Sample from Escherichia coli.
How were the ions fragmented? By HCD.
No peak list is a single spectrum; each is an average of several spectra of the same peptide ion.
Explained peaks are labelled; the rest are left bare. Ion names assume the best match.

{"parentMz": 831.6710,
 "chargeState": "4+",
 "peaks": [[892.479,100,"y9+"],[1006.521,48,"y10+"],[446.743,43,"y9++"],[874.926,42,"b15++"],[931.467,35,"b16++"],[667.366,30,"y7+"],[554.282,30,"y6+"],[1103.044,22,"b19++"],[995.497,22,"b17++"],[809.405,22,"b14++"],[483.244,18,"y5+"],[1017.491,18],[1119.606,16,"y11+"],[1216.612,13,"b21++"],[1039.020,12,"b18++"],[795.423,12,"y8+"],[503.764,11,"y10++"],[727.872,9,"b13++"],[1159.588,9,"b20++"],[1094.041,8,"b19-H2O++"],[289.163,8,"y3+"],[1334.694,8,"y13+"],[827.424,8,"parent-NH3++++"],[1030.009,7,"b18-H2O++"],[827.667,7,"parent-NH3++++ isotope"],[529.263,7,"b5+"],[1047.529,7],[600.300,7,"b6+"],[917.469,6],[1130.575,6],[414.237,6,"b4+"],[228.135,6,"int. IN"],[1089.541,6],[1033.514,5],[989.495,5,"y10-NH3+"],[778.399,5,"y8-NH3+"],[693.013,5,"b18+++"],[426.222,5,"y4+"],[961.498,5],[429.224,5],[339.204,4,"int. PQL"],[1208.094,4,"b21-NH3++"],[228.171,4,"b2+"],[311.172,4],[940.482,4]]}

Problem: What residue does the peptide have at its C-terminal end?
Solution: R (arginine).

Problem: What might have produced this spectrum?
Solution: KVADDAPLMERVEYMLQSQINPQLAGHGGR (prob. 99%)

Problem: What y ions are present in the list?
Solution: y3, y4, y5, y6, y7, y8, y9, y10, y11 and y13.

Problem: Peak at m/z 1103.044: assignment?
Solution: The signal at m/z 1103.044 corresponds to b19++, namely the first 19 residues (KVADDAPLMERVEYMLQSQ), charge 2+.

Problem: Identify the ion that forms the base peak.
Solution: Peak at m/z 892.479, assigned y9+: the last 9 residues (PQLAGHGGR), charge 1+.

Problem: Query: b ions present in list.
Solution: b2, b4, b5, b6, b13, b14, b15, b16, b17, b18, b19, b20 and b21.